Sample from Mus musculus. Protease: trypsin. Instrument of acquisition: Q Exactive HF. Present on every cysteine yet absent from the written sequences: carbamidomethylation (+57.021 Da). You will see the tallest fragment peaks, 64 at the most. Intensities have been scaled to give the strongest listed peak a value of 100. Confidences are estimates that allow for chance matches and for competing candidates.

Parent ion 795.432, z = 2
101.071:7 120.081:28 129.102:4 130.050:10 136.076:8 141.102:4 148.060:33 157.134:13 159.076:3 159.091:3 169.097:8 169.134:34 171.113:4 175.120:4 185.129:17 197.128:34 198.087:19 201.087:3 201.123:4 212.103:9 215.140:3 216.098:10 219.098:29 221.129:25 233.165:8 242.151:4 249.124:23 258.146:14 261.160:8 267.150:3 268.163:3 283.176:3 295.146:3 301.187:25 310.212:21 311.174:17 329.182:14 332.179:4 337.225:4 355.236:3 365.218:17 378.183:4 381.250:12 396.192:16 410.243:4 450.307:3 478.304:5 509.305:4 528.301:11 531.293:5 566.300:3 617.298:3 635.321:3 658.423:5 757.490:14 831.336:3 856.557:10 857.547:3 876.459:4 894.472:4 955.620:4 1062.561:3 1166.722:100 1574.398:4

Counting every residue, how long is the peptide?
Residue count: 15.

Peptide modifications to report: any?
No reportable modification.

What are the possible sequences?
TFFLQSGLPAPVLAE
Match confidence: firm

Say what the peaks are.
101.071 -> Q immonium; 120.081 -> F immonium; 130.050 -> y(1)-H2O; 148.060 -> y(1); 201.087 -> y(2)-H2O; 219.098 -> y(2); 221.129 -> a(2); 249.124 -> b(2); 258.146 -> int(SGL); 268.163 -> int(GLP); 310.212 -> int(PVL); 311.174 -> int(LQS-H2O); 329.182 -> int(LQS); 332.179 -> y(3); 365.218 -> int(PAPV); 378.183 -> b(3)-H2O; 381.250 -> int(APVL); 396.192 -> b(3); 478.304 -> int(PAPVL); 528.301 -> y(5); 876.459 -> b(8)-H2O; 894.472 -> b(8); 1062.561 -> b(10)

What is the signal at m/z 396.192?
m/z 396.192 is b(3): the first 3 residues (TFF), charge 1+.

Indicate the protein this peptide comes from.
Intersectin-2 (Itsn2, Q9Z0R6), residues 47 to 61.